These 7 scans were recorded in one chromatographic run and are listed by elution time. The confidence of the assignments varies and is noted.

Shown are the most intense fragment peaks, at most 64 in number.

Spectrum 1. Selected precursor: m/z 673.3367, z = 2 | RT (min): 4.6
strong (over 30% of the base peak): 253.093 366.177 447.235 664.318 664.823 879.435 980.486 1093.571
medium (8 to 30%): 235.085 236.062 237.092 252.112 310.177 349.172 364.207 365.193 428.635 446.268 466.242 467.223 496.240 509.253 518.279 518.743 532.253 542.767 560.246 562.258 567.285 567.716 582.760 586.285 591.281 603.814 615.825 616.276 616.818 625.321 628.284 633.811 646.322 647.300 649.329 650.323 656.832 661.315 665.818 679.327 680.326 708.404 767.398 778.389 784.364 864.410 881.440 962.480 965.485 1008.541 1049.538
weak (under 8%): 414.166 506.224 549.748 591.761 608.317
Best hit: N[Deamidated]HITTVMTHYK - 95%
Explained intensity: 61%
Bond coverage: 8 of 10
Observed mass: 1344.659 Da
Peak labels: {"235.085": "b_2-H2O+", "253.093": "b_2+", "310.177": "y_2+", "366.177": "b_3+", "447.235": "y_3+", "467.223": "b_4+", "518.743": "b_9++", "591.281": "b_10-H2O++", "591.761": "b_10-NH3++", "615.825": "y_10++", "649.329": "b_6-H2O+", "650.323": "b_6-NH3+", "661.315": "y_5-H2O+", "664.318": "parent-H2O++", "664.823": "parent-NH3++", "679.327": "y_5+", "778.389": "y_6+", "879.435": "y_7+", "962.480": "y_8-H2O+", "980.486": "y_8+", "1093.571": "y_9+"}

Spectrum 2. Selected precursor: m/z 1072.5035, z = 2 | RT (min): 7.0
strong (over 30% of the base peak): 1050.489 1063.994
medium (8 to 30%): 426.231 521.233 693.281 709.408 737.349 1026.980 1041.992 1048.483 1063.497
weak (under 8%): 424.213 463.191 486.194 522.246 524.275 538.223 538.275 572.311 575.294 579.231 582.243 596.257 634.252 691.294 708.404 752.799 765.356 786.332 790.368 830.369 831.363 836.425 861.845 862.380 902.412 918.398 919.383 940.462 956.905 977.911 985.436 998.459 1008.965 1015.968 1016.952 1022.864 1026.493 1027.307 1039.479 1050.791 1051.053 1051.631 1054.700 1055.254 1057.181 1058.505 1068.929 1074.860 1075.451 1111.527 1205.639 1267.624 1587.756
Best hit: IPQSENPATAFQVQANNYK plus an aluminium ion in place of three protons (+23.958 Da), site not determined - 40%; alternatively something unlisted - 60%
Observed mass: 2142.992 Da
Peak labels: {"424.213": "y_3+", "426.231": "b_4+", "463.191": "int(ANNY)", "521.233": "y_4-NH3+", "579.231": "b_5+", "693.281": "b_6+", "737.349": "y_6+", "836.425": "y_7+", "1015.968": "y_18++", "1063.497": "parent-H2O++", "1063.994": "parent-NH3++", "1111.527": "y_9+"}

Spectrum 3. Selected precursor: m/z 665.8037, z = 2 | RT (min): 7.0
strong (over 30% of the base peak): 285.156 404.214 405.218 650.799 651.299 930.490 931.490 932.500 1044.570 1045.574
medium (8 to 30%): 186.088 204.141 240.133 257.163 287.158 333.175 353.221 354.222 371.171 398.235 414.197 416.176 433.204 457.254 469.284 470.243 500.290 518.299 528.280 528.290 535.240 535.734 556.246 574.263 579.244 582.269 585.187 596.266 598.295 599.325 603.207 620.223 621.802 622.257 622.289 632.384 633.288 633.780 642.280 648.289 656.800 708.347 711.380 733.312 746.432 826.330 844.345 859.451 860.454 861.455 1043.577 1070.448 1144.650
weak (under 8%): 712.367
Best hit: SPWVQIYGDNK + an aluminium ion in place of three protons (+23.958 Da) (site open) - 40%; alternatively something unlisted - 60%
Observed mass: 1329.593 Da
Peak labels: {"371.171": "b_3+", "470.243": "b_4+", "598.295": "b_5+", "603.207": "y_5-NH3+", "620.223": "y_5+", "622.289": "y_10++", "656.800": "parent-H2O++", "711.380": "b_6+", "733.312": "y_6+", "844.345": "y_7-NH3+", "1070.448": "b_9+"}

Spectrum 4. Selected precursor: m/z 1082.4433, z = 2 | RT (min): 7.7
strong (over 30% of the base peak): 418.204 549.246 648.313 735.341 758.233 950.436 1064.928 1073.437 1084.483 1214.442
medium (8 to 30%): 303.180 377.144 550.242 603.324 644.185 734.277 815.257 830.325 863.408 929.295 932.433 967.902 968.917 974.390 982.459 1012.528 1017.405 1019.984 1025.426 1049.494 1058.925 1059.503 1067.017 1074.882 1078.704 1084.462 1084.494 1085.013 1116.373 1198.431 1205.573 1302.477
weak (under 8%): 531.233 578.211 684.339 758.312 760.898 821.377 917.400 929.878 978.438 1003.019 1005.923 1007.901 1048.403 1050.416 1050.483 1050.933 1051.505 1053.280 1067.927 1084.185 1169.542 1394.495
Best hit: DNFQDNGNWVSQSVMDQR and an aluminium ion in place of three protons (+23.958 Da), position not fixed by the fragments - 90%
Observed mass: 2162.872 Da
Peak labels: {"303.180": "y_2+", "377.144": "b_3+", "418.204": "y_3+", "531.233": "y_4-H2O+", "549.246": "y_4+", "644.185": "b_5+", "648.313": "y_5+", "735.341": "y_6+", "758.233": "b_6+", "815.257": "b_7+", "830.325": "y_14++", "863.408": "y_7+", "929.295": "b_8+", "932.433": "y_8-H2O+", "950.436": "y_8+", "967.902": "y_16++", "1049.494": "y_9+", "1073.437": "parent-H2O++", "1214.442": "b_10+"}

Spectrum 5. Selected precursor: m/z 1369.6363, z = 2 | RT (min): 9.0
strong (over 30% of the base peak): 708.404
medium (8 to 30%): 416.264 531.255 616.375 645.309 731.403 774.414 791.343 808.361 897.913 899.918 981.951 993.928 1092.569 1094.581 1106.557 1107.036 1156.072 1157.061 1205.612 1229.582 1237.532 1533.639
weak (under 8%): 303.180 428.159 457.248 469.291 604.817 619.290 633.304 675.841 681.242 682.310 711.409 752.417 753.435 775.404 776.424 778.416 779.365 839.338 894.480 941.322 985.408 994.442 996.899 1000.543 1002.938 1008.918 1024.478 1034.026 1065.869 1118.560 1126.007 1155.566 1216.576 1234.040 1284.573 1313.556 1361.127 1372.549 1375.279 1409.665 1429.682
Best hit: IGTC[Carbamidomethyl]VNYPFYNN[Deamidated]SDPTYN[Deamidated]SILQR - 55%; alternatively IGTC[Carbamidomethyl]VNYPFYNNSDPTYN[Deamidated]SILQR picked at isotope +1 - 30%; alternatively IGTC[Carbamidomethyl]VNYPFYN[Deamidated]NSDPTYN[Deamidated]SILQR - 10%
Observed mass: 2737.258 Da
Peak labels under the best match: {"303.180": "y_2+", "416.264": "y_3+", "531.255": "b_5+", "616.375": "y_5+", "645.309": "b_6+", "731.403": "y_6+", "791.343": "b_7-NH3+", "808.361": "b_7+", "894.480": "y_7+", "1092.569": "y_9+", "1234.040": "y_20++", "1284.573": "y_21++", "1361.127": "parent-NH3++", "1409.665": "y_12+"}

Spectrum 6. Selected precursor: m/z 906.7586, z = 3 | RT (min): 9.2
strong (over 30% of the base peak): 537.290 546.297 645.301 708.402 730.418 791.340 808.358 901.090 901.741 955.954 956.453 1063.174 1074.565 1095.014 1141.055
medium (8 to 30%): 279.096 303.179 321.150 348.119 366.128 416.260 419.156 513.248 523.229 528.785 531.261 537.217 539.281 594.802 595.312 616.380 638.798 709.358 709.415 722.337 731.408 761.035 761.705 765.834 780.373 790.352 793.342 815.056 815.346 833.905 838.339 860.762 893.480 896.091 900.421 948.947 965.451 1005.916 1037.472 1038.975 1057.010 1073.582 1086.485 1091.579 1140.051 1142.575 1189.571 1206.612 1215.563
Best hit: IGTC[Carbamidomethyl]VNYPFYNNS[Dehydrated]DPTYNSILQR - 75%; alternatively IGTC[Carbamidomethyl]VNYPFYNNSD[Dehydrated]PTYNSILQR - 10%; alternatively something unlisted - 15%
The fragments leave the site open.
Observed mass: 2717.254 Da
Peak labels under the best match: {"303.179": "y_2+", "416.260": "y_3+", "513.248": "b_5-H2O+", "531.261": "b_5+", "537.290": "y_9-H2O++", "546.297": "y_9++", "594.802": "y_10-H2O++", "616.380": "y_5+", "645.301": "b_6+", "730.418": "y_6+", "780.373": "a_7+", "790.352": "b_7-H2O+", "791.340": "b_7-NH3+", "808.358": "b_7+", "833.905": "y_14++", "893.480": "y_7+", "901.090": "parent-NH3+++", "955.954": "y_16++", "956.453": "y_16++ isotope", "1037.472": "y_17++", "1073.582": "y_9-H2O+", "1074.565": "y_9-NH3+", "1091.579": "y_9+", "1189.571": "y_10-NH3+", "1206.612": "y_10+", "1215.563": "b_10+"}

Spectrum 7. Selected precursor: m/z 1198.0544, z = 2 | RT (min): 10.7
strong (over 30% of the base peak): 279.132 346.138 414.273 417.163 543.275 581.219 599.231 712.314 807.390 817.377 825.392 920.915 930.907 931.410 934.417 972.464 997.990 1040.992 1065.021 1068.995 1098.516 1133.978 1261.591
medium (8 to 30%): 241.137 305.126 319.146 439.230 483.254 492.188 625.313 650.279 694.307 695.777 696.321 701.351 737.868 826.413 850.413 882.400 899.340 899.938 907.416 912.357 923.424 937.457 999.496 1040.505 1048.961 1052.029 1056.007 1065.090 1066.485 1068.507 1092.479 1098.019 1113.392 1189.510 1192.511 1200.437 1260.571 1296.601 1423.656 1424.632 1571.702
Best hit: unidentified
Observed mass: 2394.094 Da

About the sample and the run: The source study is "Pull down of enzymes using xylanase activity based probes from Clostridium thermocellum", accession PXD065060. The sample is from Acetivibrio thermocellus DSM 2360. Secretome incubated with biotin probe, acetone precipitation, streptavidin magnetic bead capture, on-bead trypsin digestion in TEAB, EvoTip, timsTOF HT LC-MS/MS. The sample: strain: DSM 2360; material: secretome; medium: MTC medium with cellobiose. Protein digestion was performed with trypsin. Mass spectrometer used: timsTOF HT.